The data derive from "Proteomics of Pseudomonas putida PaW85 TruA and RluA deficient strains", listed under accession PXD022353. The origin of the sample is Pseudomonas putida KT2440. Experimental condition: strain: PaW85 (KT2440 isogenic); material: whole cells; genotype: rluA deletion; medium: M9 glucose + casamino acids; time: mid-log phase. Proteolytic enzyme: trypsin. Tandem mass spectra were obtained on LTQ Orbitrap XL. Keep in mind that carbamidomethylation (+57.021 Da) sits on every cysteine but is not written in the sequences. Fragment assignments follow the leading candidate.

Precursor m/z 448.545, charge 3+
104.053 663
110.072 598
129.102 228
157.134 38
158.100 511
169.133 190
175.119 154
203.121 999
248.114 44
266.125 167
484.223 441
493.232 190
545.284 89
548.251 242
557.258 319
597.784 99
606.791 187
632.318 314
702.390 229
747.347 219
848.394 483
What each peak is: 104.053 is M immonium | 110.072 is H immonium | 175.119 is y(1) | 203.121 is a(2) | 266.125 is internal-GAH | 484.223 is y(8)-H2O^2+ | 493.232 is y(8)^2+ | 545.284 is y(4) | 548.251 is y(10)-H2O^2+ | 557.258 is y(10)^2+ | 597.784 is y(11)-H2O^2+ | 606.791 is y(11)^2+ | 632.318 is y(5) | 747.347 is y(6) | 848.394 is y(7)
First choice: MVGAHTDSPCLR
How sure: 0.99
Mods: only the fixed ones; Chemical formula: C54H90N18O18S2; Share of listed intensity explained: 81%; Backbone bonds with an ion: 8 of 11; Neutral mass: 1342.613 Da; Residues whose order the peaks leave open: G3-A4, P9-L11